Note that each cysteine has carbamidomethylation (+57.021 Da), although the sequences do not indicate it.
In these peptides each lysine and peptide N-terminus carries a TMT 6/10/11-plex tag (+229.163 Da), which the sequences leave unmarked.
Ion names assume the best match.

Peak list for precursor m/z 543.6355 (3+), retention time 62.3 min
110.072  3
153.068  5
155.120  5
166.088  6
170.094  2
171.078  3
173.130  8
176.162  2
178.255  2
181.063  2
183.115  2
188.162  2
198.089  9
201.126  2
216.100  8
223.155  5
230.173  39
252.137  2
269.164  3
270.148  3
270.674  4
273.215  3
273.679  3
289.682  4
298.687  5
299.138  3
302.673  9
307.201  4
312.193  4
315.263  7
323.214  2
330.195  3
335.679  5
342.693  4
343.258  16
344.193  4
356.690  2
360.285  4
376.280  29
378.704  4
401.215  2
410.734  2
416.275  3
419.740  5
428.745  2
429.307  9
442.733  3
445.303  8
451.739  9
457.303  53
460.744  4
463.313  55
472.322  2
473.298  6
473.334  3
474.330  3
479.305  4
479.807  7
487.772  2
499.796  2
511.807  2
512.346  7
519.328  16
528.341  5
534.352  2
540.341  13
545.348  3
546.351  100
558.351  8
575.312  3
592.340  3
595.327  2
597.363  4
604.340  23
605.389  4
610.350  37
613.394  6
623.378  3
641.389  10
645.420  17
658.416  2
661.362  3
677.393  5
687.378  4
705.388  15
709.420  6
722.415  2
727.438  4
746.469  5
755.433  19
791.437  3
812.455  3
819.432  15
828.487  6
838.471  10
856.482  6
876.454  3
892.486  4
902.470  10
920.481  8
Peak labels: 376.280 y1 +K, 463.313 y2 +S, 610.350 y3 +M(ox), 709.420 y4 +V, 343.258 b1 +L, 457.303 b2 +N, 604.340 b3 +M(ox), 705.388 b4 +T, 819.432 b5 +N, 920.481 b6 +T, 445.303 y2-H2O, 223.155 y2-H2O++, 546.351 y3-CH4SO, 592.340 y3-H2O, 645.420 y4-CH4SO, 746.469 y5-CH4SO, 540.341 b3-CH4SO, 641.389 b4-CH4SO, 687.378 b4-H2O, 755.433 b5-CH4SO, 856.482 b6-CH4SO, 902.470 b6-H2O, 315.263 a1, 429.307 a2, 677.393 a4, 791.437 a5, 892.486 a6, 230.173 tag ion
Assignment: LNM(ox)TNTVM(ox)SK
Match confidence: 0.99
Modifications: oxidation on M3 and oxidation on M8
Elemental formula: C62[13C]8H123N15[15N]2O22S2
Calculated mass: 1627.8679 Da
Protein: Glutamine--tRNA ligase (glnS, B8G0E0)
Protein's organism: Desulfitobacterium hafniense
Stretches of unproven order: none

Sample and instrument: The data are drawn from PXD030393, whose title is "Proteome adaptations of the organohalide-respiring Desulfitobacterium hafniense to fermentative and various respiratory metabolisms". Derived from Desulfitobacterium hafniense DCB-2. Sample details: strain: DCB-2; material: cells; extract: OFF-Gel peptide fraction; fraction: 12. The digestion used trypsin. The instrument was Orbitrap Fusion Lumos, and the fragmentation method was HCD.